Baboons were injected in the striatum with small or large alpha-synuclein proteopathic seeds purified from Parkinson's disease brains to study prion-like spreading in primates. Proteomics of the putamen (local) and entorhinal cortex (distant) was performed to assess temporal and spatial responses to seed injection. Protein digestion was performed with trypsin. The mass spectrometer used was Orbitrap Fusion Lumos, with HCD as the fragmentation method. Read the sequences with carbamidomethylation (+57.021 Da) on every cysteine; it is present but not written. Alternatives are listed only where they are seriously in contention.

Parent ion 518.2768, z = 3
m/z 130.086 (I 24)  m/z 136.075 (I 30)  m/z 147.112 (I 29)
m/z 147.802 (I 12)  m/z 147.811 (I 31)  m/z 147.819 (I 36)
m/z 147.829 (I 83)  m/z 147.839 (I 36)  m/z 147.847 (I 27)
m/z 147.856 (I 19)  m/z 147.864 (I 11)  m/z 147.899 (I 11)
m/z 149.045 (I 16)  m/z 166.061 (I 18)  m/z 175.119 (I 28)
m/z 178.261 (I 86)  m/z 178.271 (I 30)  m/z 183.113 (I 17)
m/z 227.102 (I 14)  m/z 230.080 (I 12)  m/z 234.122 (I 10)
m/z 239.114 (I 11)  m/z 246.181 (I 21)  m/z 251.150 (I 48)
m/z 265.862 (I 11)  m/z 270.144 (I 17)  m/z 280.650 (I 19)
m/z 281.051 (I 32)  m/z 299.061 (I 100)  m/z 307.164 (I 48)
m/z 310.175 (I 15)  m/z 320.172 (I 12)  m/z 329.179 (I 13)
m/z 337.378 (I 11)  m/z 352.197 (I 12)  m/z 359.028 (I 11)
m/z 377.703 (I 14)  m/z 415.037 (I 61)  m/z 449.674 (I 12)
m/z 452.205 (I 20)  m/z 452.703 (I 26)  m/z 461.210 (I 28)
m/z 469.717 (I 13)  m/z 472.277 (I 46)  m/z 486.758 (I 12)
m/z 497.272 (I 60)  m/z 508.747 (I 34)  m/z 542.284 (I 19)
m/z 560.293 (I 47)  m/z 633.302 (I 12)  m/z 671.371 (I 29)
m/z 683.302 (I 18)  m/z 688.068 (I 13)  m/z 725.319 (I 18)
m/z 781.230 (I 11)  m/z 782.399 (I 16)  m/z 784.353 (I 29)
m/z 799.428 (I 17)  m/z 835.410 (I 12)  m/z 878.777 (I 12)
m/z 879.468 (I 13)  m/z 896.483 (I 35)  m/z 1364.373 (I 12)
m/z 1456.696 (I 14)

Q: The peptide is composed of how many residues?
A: A total of 14 residues.

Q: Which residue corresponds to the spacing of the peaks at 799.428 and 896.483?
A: The residue matching the gap of 97.055 is proline (P), residue mass 97.053.

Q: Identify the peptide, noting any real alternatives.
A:
  IHHATPPQAQPEVK - very strong, 99%

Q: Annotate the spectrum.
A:
mz,ion
130.086,y1-17
147.112,y1
246.181,y2
251.150,b2
270.144,internal ATP
280.650,b5(2+)
320.172,b6-18(2+)
329.179,b6(2+)
377.703,b7(2+)
472.277,y4
497.272,y9(2+)
542.284,b5-18
560.293,b5
671.371,y6
782.399,y7-17
799.428,y7
896.483,y8